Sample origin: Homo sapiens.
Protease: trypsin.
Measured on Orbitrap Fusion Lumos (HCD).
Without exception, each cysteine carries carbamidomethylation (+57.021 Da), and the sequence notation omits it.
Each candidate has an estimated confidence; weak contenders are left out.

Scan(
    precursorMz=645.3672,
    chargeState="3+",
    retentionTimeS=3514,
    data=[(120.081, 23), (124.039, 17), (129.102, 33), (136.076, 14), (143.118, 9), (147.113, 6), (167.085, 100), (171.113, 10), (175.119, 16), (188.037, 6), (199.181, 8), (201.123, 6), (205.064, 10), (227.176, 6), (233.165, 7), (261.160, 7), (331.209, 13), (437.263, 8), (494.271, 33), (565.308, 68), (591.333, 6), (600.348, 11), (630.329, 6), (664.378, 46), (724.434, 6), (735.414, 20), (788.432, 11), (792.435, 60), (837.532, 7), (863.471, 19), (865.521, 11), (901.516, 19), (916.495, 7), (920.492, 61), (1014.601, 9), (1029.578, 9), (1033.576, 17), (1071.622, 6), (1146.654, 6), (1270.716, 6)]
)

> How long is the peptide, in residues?
Its length is 20 residues.

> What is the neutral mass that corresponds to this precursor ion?
Taking the proton mass 1.00728 off the m/z and then multiplying by 3 gives 1933.080 Da.

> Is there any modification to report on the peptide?
Affirmative: oxidation on M2.

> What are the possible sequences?
1) GM(ox)GTALKLLLGAGAVAYGVR 0.99

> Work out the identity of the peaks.
  175.12 y1
  331.21 y3
  494.27 y4
  565.31 y5
  664.38 y6
  735.41 y7
  792.44 y8
  863.47 y9
  920.49 y10
  1033.58 y11
  1146.65 y12
  865.52 y18++
  205.06 b2
  788.43 b8
  901.52 b9
  1014.60 b10
  1071.62 b11
  600.35 b13++
  1270.72 b14
  724.43 b8-CH4SO
  591.33 b13-H2O++
  143.12 int. LG-CO
  171.11 int. LG
  199.18 int. LL-CO
  227.18 int. LL
  136.08 imm(Y)

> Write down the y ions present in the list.
y1, y3, y4, y5, y6, y7, y8, y9, y10, y11, y12 and y18.

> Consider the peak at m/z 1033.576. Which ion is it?
The ion y11 accounts for m/z 1033.576: the last 11 residues (LGAGAVAYGVR), charge 1+.

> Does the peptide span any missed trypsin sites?
1 in total, after K7.

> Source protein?
Prohibitin-2 (PHB2, Q99623), residues 18 to 37.